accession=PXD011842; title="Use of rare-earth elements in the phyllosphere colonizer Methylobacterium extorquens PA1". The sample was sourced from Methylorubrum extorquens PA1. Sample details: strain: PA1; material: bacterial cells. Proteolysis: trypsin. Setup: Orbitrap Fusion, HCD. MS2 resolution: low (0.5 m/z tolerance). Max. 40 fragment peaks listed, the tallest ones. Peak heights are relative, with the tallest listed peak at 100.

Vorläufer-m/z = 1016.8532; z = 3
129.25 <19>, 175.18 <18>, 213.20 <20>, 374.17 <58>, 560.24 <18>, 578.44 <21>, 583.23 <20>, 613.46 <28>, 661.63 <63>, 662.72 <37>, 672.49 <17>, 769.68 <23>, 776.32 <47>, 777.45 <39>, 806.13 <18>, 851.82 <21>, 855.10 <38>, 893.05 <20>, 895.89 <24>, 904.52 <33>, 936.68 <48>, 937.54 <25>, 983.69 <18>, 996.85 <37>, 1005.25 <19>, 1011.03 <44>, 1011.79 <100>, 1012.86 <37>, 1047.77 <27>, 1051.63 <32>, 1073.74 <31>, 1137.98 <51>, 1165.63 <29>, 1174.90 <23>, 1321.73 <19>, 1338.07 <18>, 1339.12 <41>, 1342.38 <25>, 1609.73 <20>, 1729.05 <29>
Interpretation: VLFEGRPLDGASVVATDGVNFKSEADQAR
Conf.: probable
Intensity explained: 48%; Cleavages seen: 13 of 28; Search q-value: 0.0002; Observed mass: 3047.538 Da
Interpreted peaks: y1 at 175.18, b2 at 213.20, y3 at 374.17, y5 at 560.24, b11^2 at 578.44, y10^2 at 583.23, y12^2 at 661.63, y6-NH3 at 672.49, y14^2 at 769.68, y7 at 776.32, b18^2 at 893.05, y8 at 904.52, parent-H2O^3 at 1011.03, y20^2 at 1011.79, y9 at 1051.63, y10 at 1165.63, y12 at 1321.73, b26^2 at 1338.07